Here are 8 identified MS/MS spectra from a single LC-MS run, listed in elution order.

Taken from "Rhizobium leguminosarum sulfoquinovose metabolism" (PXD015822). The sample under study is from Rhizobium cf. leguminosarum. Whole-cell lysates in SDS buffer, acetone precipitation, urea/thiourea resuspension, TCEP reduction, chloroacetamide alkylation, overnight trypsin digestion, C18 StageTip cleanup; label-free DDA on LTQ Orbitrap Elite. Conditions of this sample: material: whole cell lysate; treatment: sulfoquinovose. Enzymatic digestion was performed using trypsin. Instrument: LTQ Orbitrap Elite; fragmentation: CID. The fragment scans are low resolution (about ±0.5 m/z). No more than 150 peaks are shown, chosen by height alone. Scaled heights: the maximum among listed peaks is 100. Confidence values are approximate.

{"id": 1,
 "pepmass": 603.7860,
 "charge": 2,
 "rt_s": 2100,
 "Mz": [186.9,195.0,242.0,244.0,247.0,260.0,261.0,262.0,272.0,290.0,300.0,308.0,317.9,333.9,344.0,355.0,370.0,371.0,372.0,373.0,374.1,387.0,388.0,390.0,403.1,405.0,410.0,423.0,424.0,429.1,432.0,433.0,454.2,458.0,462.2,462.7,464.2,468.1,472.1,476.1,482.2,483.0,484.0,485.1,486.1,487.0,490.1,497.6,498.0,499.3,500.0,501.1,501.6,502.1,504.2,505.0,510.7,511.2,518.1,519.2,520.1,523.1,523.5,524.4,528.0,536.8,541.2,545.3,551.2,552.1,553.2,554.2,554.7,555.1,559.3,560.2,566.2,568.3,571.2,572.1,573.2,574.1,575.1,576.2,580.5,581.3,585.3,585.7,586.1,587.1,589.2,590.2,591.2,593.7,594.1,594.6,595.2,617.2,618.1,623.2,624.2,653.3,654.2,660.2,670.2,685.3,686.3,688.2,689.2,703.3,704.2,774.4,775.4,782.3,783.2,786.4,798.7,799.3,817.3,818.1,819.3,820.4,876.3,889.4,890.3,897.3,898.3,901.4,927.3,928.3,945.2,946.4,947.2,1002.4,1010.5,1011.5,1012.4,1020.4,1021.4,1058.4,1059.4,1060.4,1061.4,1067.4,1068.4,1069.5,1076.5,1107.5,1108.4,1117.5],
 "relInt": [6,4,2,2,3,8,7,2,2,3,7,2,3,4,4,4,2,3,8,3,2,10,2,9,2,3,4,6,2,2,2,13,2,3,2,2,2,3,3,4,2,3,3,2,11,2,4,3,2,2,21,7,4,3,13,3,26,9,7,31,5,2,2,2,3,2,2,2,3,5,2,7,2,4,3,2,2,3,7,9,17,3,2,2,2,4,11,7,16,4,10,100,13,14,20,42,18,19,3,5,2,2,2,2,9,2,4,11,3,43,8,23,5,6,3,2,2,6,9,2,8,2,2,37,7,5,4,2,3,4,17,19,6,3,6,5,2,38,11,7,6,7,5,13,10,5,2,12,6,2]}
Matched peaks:
y3 +ENK 390.0
y4 +E 519.2
y5 +A 590.2
y6 +I 703.3
y7 +A 774.4
y8 +D 889.4
y9 +M 1020.4
y9^2+ 510.7
y10 +S 1107.5
b4 433.0
b5 +A 504.2
b6 +I 617.2
b7 +A 688.2
b8 +E 817.3
b9 +E 946.4
b10 +N 1060.4
y5-H2O 572.1
y5-NH3 573.2
y6-NH3 686.3
y9-H2O 1002.4
b3-H2O 300.0
b5-H2O 486.1
b7-H2O 670.2
b8-H2O 799.3
a6 589.2
prec-H2O^2+ 594.6
b5-H2O isotope 487.0
b5 isotope 505.0
y4 isotope 520.1
y5-NH3 isotope 574.1
y5 isotope 591.2
b6 isotope 618.1
b7 isotope 689.2
y6 isotope 704.2
y7 isotope 775.4
b8 isotope 818.1
y8 isotope 890.3
b9 isotope 947.2
y9 isotope 1021.4
b10 isotope 1061.4
y10 isotope 1108.4
Ranked matches: {"VSMDAIAEENK": 0.99}
Molecular formula: C49H83N13O20S
Calculated mass: 1205.5598 Da
Mass error: -2.0 ppm
Share of listed intensity explained: 56%
Bonds covered: 10 of 10
Observed mass: 1205.557 Da
Residues the ladder does not order: none

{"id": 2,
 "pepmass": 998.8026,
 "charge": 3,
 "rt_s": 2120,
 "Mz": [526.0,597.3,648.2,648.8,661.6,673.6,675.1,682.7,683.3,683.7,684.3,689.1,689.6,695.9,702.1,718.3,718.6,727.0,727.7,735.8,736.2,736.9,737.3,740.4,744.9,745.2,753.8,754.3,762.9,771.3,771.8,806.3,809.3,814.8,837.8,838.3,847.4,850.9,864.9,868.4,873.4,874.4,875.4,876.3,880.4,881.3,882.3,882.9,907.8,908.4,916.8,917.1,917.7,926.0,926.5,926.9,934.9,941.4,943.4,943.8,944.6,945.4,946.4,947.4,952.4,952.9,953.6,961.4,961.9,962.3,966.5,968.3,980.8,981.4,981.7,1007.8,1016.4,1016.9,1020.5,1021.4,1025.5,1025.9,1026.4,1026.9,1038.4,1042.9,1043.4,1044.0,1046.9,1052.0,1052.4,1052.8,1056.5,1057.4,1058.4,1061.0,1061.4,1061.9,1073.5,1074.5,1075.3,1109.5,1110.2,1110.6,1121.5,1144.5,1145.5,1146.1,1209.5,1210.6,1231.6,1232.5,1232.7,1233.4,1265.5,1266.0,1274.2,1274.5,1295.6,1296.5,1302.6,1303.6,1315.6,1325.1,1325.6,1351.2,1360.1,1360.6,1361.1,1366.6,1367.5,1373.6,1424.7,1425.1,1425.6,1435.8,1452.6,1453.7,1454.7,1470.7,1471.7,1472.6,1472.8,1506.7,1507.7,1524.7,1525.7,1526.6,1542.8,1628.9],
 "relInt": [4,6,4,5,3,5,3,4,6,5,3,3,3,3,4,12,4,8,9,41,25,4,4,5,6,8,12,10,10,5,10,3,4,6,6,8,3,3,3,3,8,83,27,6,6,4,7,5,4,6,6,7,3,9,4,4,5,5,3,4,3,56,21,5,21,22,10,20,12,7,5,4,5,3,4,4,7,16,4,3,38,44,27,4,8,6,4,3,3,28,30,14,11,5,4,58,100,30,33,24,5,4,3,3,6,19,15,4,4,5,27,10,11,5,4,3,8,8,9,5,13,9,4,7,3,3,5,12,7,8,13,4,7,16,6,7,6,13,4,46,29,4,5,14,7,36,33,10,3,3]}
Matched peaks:
y8 874.4
y9 +A 945.4
y10 +Q 1073.5
y11 +A 1144.5
y12 +S 1231.6
y13 +A 1302.6
y14 +A 1373.6
y15 +P 1470.7
y15^2+ 735.8
y16^2+ +A 771.8
y20^2+ 943.4
b9 880.4
b13 1295.6
b14 +A 1366.6
b16 +SA 1524.7
b20^2+ 926.0
b21^2+ +A 961.4
b22^2+ +Q 1025.9
b23^2+ +A 1061.4
b27^2+ 1274.2
b29^2+ +TA 1360.6
y10-NH3 1056.5
b19-H2O^2+ 873.4
b21-H2O^2+ 952.4
b23-H2O^2+ 1052.0
y8 isotope 875.4
b9 isotope 881.3
y9 isotope 946.4
y10-NH3 isotope 1057.4
y10 isotope 1074.5
y11 isotope 1145.5
y12 isotope 1232.5
b13 isotope 1296.5
y13 isotope 1303.6
y15 isotope 1471.7
b16 isotope 1525.7
Ranked matches: {"AEEASAHLATQDAASAPAASAQAPAEETAEK": 0.99}
Molecular formula: C123H196N36O51
Calculated mass: 2993.3850 Da
Mass error: +0.3 ppm
Share of listed intensity explained: 50%
Bonds covered: 15 of 30
Observed mass: 2993.386 Da
Residues the ladder does not order: A1-A9, T10-Q11, D12-A13, P24-E27, T28-A29, E30-K31

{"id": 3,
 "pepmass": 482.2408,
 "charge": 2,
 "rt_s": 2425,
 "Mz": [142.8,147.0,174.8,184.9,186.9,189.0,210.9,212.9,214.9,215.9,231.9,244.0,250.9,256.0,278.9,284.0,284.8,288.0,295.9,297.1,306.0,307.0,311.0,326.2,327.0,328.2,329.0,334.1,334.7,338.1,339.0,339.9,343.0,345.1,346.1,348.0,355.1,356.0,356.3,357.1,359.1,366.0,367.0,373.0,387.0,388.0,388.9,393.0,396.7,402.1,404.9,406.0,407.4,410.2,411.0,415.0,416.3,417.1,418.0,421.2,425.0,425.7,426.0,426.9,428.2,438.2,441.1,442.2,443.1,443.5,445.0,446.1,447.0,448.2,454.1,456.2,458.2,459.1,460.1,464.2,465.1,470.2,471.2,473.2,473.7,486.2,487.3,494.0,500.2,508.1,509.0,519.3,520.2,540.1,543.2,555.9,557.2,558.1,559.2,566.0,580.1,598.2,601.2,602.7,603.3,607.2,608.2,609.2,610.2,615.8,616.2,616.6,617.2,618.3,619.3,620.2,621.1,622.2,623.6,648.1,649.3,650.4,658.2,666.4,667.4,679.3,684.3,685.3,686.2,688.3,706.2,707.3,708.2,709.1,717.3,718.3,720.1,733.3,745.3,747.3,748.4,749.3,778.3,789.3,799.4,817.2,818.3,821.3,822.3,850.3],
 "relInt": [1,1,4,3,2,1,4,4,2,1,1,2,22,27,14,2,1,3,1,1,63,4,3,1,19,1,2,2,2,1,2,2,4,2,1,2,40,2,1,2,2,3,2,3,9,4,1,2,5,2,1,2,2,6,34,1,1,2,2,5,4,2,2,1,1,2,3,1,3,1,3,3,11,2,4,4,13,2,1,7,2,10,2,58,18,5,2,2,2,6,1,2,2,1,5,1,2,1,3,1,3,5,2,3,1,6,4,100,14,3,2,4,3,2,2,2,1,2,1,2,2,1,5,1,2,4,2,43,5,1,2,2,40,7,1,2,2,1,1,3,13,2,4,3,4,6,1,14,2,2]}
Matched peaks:
y2 +MR 306.0
y3 +D 421.2
y5 +MG 609.2
y6 +V 708.2
y7 +L 821.3
y7^2+ 411.0
y8^2+ +A 447.0
b3 +AAL 256.0
b4 +V 355.1
b5 +M 486.2
b6 +G 543.2
b7 +D 658.2
b8 +M 789.3
y2-H2O 288.0
a4 327.0
a5 458.2
prec-H2O^2+ 473.2
b4 isotope 356.0
b5 isotope 487.3
y5 isotope 610.2
y6 isotope 709.1
y7 isotope 822.3
Ranked matches: {"AALVMGDMR": 0.99}
Molecular formula: C39H70N12O12S2
Calculated mass: 962.4678 Da
Mass error: -0.7 ppm
Share of listed intensity explained: 53%
Bonds covered: 8 of 8
Observed mass: 962.467 Da
Residues the ladder does not order: none

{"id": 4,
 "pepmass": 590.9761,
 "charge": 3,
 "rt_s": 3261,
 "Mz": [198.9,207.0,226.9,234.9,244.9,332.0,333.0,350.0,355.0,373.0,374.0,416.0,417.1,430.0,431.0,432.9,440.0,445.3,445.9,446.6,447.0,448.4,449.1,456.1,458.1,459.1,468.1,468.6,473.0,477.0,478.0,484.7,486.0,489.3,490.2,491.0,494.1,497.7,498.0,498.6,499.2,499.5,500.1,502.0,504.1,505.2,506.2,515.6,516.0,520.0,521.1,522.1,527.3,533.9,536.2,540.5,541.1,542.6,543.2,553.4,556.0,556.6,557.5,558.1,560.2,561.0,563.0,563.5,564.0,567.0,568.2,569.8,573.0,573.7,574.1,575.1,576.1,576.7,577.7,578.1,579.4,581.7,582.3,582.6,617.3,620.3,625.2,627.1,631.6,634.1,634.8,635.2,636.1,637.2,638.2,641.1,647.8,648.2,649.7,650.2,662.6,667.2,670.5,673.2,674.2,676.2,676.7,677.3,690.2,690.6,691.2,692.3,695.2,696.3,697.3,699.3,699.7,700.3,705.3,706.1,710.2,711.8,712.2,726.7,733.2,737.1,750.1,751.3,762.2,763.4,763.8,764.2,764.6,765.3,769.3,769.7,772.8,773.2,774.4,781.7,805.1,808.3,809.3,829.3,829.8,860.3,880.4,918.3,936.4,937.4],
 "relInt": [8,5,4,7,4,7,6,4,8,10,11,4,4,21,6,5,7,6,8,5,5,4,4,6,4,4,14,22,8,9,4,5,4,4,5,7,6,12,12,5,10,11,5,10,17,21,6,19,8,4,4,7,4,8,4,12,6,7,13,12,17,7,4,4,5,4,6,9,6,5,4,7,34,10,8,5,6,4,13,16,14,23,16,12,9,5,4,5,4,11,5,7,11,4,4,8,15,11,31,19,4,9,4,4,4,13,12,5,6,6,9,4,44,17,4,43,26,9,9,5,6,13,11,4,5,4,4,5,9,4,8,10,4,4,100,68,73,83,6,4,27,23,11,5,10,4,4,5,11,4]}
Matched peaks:
y5 504.1
y6 +L 617.3
y9^2+ +HDQ 499.5
y12^2+ +LTS 649.7
y13^2+ +V 699.3
y14^2+ +M(+15.99) 773.2
y15^2+ +L 829.8
b10^2+ 578.1
Ranked matches: {"ILM(+15.99)VLTSHDQLGNTGR": 0.99}
Molecular formula: C74H127N23O25S
Calculated mass: 1769.9094 Da
Mass error: -1.7 ppm
Share of listed intensity explained: 13%
Bonds covered: 7 of 15
Observed mass: 1769.906 Da
Residues the ladder does not order: L5-S7, H8-Q10, G12-R16

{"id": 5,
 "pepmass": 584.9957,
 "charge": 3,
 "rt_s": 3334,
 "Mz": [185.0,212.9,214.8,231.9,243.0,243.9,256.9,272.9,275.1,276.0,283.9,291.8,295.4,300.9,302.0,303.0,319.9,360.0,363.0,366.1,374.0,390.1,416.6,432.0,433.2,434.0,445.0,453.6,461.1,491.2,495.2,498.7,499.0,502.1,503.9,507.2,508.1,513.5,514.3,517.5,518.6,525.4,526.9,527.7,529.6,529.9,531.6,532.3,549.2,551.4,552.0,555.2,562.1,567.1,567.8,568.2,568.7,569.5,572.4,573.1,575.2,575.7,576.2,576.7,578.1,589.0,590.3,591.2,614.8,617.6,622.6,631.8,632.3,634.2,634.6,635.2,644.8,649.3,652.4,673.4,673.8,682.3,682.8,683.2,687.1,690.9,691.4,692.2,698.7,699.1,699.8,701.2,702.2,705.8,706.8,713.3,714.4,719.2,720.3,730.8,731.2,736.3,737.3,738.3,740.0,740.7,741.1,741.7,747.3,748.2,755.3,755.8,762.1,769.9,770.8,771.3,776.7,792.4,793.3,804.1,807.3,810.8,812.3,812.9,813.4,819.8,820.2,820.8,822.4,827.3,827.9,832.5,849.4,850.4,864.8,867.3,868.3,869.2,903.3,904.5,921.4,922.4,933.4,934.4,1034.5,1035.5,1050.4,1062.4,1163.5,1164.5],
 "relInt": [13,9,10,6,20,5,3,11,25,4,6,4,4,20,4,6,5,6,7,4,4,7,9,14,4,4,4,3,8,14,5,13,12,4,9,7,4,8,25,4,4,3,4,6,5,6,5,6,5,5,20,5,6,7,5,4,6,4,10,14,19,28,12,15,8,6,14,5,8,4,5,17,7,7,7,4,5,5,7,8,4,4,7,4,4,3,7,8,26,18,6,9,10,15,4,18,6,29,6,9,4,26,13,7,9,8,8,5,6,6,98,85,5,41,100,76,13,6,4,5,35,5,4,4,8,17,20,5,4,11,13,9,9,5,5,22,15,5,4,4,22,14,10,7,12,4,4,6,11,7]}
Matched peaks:
y2 +KK 275.1
y3 +D 390.1
y4 +T 491.2
y5 +V 590.3
y6 +E 719.2
y7 +I 832.5
y7^2+ 416.6
y9 +TE 1062.4
y12^2+ +HLL 713.3
y13^2+ +D 770.8
y14^2+ +I 827.3
b2 +VI 212.9
b5 +DHL 578.1
b6 +L 691.4
b7 +T 792.4
b8 +E 921.4
b9 +I 1034.5
b10 +E 1163.5
b11^2+ +V 631.8
b13^2+ +TD 740.0
y6-H2O 701.2
y6-NH3 702.2
a2 185.0
y5 isotope 591.2
y6 isotope 720.3
b8 isotope 922.4
b9 isotope 1035.5
b10 isotope 1164.5
Ranked matches: {"VIDHLLTEIEVTDKK": 0.99}
Molecular formula: C78H133N19O26
Calculated mass: 1751.9669 Da
Mass error: -0.9 ppm
Share of listed intensity explained: 24%
Bonds covered: 12 of 14
Observed mass: 1751.965 Da
Residues the ladder does not order: H4-L5

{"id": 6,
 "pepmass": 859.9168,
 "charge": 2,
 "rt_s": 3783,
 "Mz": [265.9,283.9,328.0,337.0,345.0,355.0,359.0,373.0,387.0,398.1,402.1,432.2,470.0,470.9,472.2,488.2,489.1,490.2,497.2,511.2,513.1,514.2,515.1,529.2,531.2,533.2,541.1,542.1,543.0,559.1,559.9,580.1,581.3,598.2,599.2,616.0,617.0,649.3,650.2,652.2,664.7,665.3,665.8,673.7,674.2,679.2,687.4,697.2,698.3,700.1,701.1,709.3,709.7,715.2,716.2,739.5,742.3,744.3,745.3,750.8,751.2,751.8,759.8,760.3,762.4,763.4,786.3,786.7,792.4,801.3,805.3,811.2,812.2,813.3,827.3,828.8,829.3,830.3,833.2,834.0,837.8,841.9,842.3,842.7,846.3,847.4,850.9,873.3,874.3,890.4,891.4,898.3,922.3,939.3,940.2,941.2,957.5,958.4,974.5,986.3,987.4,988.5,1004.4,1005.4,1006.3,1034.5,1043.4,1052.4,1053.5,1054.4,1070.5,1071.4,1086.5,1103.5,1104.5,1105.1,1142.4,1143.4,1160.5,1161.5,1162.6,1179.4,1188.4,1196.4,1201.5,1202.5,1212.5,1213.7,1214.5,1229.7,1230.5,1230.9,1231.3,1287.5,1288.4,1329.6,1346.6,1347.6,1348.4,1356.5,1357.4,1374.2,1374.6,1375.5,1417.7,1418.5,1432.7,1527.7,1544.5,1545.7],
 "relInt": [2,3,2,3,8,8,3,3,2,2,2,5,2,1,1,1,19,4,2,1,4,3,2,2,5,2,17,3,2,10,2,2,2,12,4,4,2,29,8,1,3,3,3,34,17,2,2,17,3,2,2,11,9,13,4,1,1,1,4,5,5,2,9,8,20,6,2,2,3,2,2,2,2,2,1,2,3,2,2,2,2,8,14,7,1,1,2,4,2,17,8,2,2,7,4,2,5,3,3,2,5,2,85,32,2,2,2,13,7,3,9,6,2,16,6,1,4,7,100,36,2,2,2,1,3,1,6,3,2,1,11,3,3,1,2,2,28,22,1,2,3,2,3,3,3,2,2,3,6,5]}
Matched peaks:
y4 432.2
y5 +G 489.1
y6 +C(+57.02) 649.3
y7 +L 762.4
y8 +Q 890.4
y9 +N 1004.4
y10 +V 1103.5
y11 +G 1160.5
y12 +W 1346.6
y12^2+ 673.7
y13 +A 1417.7
y13^2+ 709.3
y14^2+ +T 759.8
b5 559.1
b7 +GV 715.2
b8 +N 829.3
b9 +Q 957.5
b10 +L 1070.5
b11 +C(+57.02) 1230.5
b13 +GS 1374.6
y7-NH3 745.3
y8-NH3 873.3
y9-H2O 986.3
y9-NH3 987.4
y10-NH3 1086.5
y12-NH3 1329.6
b4-H2O 355.0
b5-H2O 541.1
b6-H2O 598.2
b7-H2O 697.2
b8-H2O 811.2
b9-H2O 939.3
b10-H2O 1052.4
b11-H2O 1212.5
b13-H2O 1356.5
b13-NH3 1357.4
b15-NH3 1527.7
a5 531.2
a7 687.4
y3 or a4 345.0
y5 isotope 490.2
b5 isotope 559.9
y6 isotope 650.2
b7 isotope 716.2
y7 isotope 763.4
b8 isotope 830.3
y8-NH3 isotope 874.3
y8 isotope 891.4
b9 isotope 958.4
y9-NH3 isotope 988.5
y9 isotope 1005.4
b10 isotope 1071.4
y10 isotope 1104.5
y11 isotope 1161.5
y12 isotope 1347.6
b13 isotope 1375.5
Ranked matches: {"EATAWGVNQLC(+57.02)GSGLR": 0.99}
Molecular formula: C72H115N23O24S
Calculated mass: 1717.8206 Da
Mass error: -0.9 ppm
Share of listed intensity explained: 72%
Bonds covered: 12 of 15
Observed mass: 1717.819 Da
Residues the ladder does not order: E1-A2, G14-R16

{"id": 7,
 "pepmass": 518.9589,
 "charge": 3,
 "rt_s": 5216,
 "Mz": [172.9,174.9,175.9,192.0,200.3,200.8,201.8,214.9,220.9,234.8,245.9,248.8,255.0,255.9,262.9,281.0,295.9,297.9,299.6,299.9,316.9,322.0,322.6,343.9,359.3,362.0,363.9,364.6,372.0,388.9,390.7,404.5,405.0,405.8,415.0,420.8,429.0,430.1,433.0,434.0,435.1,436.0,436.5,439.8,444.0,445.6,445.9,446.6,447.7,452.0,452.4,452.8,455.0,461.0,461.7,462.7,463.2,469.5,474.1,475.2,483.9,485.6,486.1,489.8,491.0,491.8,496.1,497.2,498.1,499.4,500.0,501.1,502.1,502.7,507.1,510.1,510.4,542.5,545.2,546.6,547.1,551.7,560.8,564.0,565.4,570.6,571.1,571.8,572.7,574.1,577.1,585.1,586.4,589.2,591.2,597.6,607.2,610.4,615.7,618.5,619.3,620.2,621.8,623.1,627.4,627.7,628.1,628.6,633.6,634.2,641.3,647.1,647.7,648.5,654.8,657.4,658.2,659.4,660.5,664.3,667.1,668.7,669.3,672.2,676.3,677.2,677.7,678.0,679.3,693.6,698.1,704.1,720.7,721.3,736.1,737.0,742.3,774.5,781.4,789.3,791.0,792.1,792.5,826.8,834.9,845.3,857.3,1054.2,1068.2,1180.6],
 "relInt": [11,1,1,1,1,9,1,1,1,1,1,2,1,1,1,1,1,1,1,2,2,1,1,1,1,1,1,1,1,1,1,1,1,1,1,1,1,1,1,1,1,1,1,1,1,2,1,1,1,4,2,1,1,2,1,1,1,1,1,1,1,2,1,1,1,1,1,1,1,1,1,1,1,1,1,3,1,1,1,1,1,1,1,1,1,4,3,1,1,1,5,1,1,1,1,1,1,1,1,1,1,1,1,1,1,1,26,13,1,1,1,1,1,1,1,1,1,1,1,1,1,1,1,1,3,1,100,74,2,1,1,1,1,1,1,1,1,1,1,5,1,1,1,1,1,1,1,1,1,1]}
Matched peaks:
y8^2+ 485.6
y10^2+ +GL 570.6
y11^2+ +D 628.1
y12^2+ +V 677.7
y12^3+ 452.0
b2 +SI 200.8
a2 172.9
Ranked matches: {"SIVDGLIEHGVFIR": 0.90}
Molecular formula: C71H115N19O20
Calculated mass: 1553.8566 Da
Mass error: -1.1 ppm
Share of listed intensity explained: 45%
Bonds covered: 4 of 13
Observed mass: 1553.855 Da
Residues the ladder does not order: S1-I2, G5-L6, I7-R14

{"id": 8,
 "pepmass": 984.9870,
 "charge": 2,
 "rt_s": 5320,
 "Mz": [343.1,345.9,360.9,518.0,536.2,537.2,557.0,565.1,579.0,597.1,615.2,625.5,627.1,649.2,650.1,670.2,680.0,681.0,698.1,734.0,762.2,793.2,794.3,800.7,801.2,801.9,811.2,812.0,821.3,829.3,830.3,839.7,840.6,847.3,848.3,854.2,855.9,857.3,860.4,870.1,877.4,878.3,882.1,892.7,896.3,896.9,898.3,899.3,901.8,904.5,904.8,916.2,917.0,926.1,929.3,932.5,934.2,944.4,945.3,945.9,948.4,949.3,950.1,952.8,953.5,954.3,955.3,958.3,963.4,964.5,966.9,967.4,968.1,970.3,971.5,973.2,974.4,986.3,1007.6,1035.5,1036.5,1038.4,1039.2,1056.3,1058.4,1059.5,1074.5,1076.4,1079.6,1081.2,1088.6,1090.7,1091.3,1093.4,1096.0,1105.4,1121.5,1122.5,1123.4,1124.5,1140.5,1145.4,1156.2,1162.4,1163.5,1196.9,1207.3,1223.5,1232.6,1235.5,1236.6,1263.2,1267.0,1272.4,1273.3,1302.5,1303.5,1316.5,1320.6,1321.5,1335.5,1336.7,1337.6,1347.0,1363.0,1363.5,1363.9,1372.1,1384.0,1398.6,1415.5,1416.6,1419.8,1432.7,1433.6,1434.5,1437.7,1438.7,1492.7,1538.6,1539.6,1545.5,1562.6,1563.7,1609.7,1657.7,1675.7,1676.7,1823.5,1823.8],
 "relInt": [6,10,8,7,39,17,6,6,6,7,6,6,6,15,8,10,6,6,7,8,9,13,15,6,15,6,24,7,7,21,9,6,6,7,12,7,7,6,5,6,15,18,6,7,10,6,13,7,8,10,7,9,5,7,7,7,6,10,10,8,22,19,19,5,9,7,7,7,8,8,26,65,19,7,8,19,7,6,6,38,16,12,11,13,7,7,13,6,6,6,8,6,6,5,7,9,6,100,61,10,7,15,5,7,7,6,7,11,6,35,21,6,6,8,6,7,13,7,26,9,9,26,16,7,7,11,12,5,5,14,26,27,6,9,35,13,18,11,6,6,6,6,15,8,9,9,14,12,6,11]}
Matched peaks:
y4 536.2
y5 +I 649.2
y6 +I 762.2
y7 +D 877.4
y8 +A 948.4
y9 +S 1035.5
y10 +S 1122.5
y11 +L 1235.5
y12 +T 1336.7
y13 +T 1437.7
y15 +AT 1609.7
b8 847.3
b13 1320.6
b14 +I 1433.6
b15 +E 1562.6
b16 +I 1675.7
y7-NH3 860.4
b6-H2O 615.2
b8-H2O 829.3
b11-H2O 1074.5
b13-H2O 1302.5
b14-H2O 1415.5
b16-H2O 1657.7
y4 isotope 537.2
b8-H2O isotope 830.3
y9 isotope 1036.5
y10 isotope 1123.4
y11 isotope 1236.6
b13 isotope 1321.5
y12 isotope 1337.6
b14 isotope 1434.5
y13 isotope 1438.7
b15 isotope 1563.7
b16 isotope 1676.7
Ranked matches: {"TEEATTTLSSADIIEIM(+15.99)K": 0.99}
Molecular formula: C82H141N19O34S
Calculated mass: 1967.9609 Da
Mass error: -0.7 ppm
Share of listed intensity explained: 40%
Bonds covered: 13 of 17
Observed mass: 1967.959 Da
Residues the ladder does not order: T1-E3, A4-T5, M17-K18